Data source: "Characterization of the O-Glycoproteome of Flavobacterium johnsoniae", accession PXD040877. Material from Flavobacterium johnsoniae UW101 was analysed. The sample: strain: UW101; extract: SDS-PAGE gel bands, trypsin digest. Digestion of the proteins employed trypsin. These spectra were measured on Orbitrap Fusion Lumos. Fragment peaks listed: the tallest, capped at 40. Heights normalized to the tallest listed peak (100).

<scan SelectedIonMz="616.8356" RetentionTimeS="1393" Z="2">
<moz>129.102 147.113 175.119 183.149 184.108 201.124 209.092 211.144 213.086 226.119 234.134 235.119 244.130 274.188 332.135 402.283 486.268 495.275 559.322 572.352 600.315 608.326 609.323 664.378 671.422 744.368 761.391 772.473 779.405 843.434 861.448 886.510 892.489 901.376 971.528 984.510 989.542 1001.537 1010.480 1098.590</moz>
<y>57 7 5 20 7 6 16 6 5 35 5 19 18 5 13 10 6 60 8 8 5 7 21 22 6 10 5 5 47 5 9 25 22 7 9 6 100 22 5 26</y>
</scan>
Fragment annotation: y1 at 147.113, y3 at 402.283, y5 at 664.378, y6 at 779.405, y7 at 892.489, y8 at 989.542, y8(2+) at 495.275, y9(2+) at 559.322, b2 at 244.130, y1-H2O at 129.102, y6-H2O at 761.391, y8-H2O at 971.528, y8-H2O(2+) at 486.268, b2-H2O at 226.119, p-NH3(2+) at 608.326, int(PI-CO) at 183.149, int(PI) at 211.144, int(PIDFDR) at 744.368
Interpretation: DKPIDFDRVK (confidence 0.99)
Modified residues: none
Chemical formula: C55H89N15O17
Monoisotopic mass: 1231.6561 Da
Mass error: +0.5 ppm
Explained intensity: 66%
Backbone bonds with an ion: 7 of 9
Neutral mass: 1231.657 Da
Order taken from the database: F6-D7, R8-V9